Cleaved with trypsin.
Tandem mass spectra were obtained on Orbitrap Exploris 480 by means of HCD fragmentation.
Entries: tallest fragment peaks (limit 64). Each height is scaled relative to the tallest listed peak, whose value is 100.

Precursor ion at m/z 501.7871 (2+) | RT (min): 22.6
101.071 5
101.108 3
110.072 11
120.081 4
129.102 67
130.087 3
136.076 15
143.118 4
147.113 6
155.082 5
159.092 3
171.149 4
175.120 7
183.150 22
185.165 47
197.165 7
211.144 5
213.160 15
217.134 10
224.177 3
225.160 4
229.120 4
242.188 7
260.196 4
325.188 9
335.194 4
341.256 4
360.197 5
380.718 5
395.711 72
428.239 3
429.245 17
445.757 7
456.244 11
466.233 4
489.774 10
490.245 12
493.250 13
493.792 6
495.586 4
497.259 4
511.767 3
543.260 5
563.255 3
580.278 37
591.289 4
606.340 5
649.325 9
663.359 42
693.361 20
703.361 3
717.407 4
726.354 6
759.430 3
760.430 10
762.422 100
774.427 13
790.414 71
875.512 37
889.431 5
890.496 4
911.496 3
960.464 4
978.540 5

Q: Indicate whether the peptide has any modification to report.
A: Nope.

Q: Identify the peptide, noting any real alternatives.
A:
1. VLPINMSTK	0.99

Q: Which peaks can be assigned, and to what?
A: [(101.11, "imm(K)"), (129.10, "y1-H2O"), (130.09, "y1-NH3"), (147.11, "y1"), (185.17, "a2"), (213.16, "b2"), (325.19, "int PIN"), (335.19, "y3"), (395.71, "y7++"), (466.23, "y4"), (543.26, "int PINMS"), (563.26, "y5-NH3"), (580.28, "y5"), (693.36, "y6"), (790.41, "y7")]
Likely also present: KLVGIFGNR (2+, m/z 502.31): y1 175.12, b2 242.19, b3 341.26, y4 493.25, y5 606.34, y6 663.36, y7 762.42, y8 875.51